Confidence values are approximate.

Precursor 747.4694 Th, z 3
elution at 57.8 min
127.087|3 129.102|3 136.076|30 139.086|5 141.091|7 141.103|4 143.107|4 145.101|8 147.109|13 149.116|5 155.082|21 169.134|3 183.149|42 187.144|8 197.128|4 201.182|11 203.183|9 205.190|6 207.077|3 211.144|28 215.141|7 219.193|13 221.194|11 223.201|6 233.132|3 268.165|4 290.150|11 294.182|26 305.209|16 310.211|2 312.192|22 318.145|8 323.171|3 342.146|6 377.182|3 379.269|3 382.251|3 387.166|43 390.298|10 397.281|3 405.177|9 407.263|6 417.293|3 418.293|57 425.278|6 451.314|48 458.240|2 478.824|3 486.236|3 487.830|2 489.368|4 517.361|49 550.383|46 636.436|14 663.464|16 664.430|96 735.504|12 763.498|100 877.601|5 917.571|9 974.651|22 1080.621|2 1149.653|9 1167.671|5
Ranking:
- [iTRAQ8plex]-IVFVPGYSVPLTIVK[iTRAQ8plex]	confident
Mods: an iTRAQ 8-plex tag on the N-terminus and an iTRAQ 8-plex tag on K15; Chemical formula: C95[13C]14H178N22[15N]2O25; Precursor error: +2.6 ppm; Intensity explained: 76%; Bond coverage: 12 of 14; Neutral mass: 2239.386 Da
Annotated peaks:
127.087|3 [internal-PG-CO] 129.102|3 [unassigned] 136.076|30 [immonium Y] 139.086|5 [unassigned] 141.091|7 [unassigned] 141.103|4 [unassigned] 143.107|4 [unassigned] 145.101|8 [unassigned] 147.109|13 [unassigned] 149.116|5 [unassigned] 155.082|21 [internal-PG] 169.134|3 [internal-VP-CO] 183.149|42 [internal-PL-CO] 187.144|8 [unassigned] 197.128|4 [internal-VP] 201.182|11 [unassigned] 203.183|9 [unassigned] 205.190|6 [unassigned] 207.077|3 [unassigned] 211.144|28 [internal-PL] 215.141|7 [unassigned] 219.193|13 [unassigned] 221.194|11 [unassigned] 223.201|6 [unassigned] 233.132|3 [unassigned] 268.165|4 [unassigned] 290.150|11 [unassigned] 294.182|26 [internal-PLT-H2O] 305.209|16 [tag ion] 310.211|2 [internal-VPL] 312.192|22 [internal-PLT] 318.145|8 [internal-PGY] 323.171|3 [unassigned] 342.146|6 [unassigned] 377.182|3 [unassigned] 379.269|3 [unassigned] 382.251|3 [unassigned] 387.166|43 [unassigned] 390.298|10 [a1] 397.281|3 [unassigned] 405.177|9 [internal-PGYS] 407.263|6 [unassigned] 417.293|3 [unassigned] 418.293|57 [b1] 425.278|6 [unassigned] 451.314|48 [y1] 458.240|2 [unassigned] 478.824|3 [y6-H2O 2+] 486.236|3 [unassigned] 487.830|2 [y6 2+] 489.368|4 [a2] 517.361|49 [b2] 550.383|46 [y2] 636.436|14 [a3] 663.464|16 [y3] 664.430|96 [b3] 735.504|12 [a4] 763.498|100 [b4] 877.601|5 [y5] 917.571|9 [b6] 974.651|22 [y6] 1080.621|2 [b7] 1149.653|9 [b8-H2O] 1167.671|5 [b8]

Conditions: The biological material was derived from Capra hircus. Recorded for this sample: strain: Anhui white goat; material: ovary; itraq mix: prepubertal and pubertal ovaries. Digestion enzyme: trypsin. What were the spectra measured on? Q Exactive HF.